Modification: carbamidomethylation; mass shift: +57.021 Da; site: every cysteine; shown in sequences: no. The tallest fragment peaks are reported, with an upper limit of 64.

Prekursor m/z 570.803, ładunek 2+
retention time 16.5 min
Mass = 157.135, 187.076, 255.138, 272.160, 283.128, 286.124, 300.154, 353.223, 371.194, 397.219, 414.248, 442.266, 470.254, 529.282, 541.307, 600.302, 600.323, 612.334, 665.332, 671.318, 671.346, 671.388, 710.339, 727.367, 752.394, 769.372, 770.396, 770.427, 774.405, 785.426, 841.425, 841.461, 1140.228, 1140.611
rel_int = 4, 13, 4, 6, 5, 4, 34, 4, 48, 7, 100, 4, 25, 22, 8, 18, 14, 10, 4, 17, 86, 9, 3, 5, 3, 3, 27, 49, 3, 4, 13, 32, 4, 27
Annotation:
  414.248 y4
  529.282 y5 +D
  600.302 y6 +A
  671.346 y7 +A
  770.427 y8 +V
  841.461 y9 +A
  300.154 b3 +DAL
  371.194 b4 +A
  470.254 b5 +V
  541.307 b6 +A
  612.334 b7 +A
  727.367 b8 +D
  397.219 y4-NH3
  752.394 y8-H2O
  272.160 a3
  442.266 a5
  1140.611 prec
Likeliest peptide: DALAVAADPAAR (confidence 99%)
Modifications: none; Calculated monoisotopic mass: 1139.5935 Da; Backbone bonds with an ion: 6 of 11; Measured neutral mass: 1139.591 Da; Residues whose order the peaks leave open: D1-L3, P9-R12

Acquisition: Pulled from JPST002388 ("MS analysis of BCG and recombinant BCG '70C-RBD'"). Protease used: trypsin. Measurements were performed with TripleTOF 5600 as the instrument.